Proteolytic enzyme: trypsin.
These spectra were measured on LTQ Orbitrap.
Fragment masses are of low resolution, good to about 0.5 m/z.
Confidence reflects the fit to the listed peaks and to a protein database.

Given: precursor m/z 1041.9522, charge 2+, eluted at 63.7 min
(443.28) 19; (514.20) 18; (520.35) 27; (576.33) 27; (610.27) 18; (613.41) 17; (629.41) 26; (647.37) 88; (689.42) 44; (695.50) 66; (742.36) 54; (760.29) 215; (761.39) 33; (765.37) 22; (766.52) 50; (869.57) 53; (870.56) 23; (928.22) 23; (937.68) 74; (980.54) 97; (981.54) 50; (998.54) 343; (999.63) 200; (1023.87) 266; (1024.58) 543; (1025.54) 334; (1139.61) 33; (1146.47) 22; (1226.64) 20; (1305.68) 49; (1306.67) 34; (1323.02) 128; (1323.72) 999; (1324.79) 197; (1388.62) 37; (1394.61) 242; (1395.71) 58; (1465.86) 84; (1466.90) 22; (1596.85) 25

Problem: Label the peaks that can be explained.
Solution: 695.50 is y6, 766.52 is y7 +A, 937.68 is y9 +GN, 1139.61 is y11 +SD, 1226.64 is y12 +S, 1323.72 is y13 +P, 1394.61 is y14 +A, 1465.86 is y15 +A, 1596.85 is y16 +M, 928.22 is y18++ +EE, 689.42 is b6, 760.29 is b7 +A, 1146.47 is b11, 1388.62 is b14 +GNA, 1305.68 is y13-H2O, 742.36 is b7-H2O, 761.39 is b7 isotope, 1324.79 is y13 isotope, 1395.71 is y14 isotope, 1466.90 is y15 isotope

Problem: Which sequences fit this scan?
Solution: IDEEMAAPSSDGNAGDDNLR[+6.0201] (prob. 0.99)

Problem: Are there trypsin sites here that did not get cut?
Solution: Zero.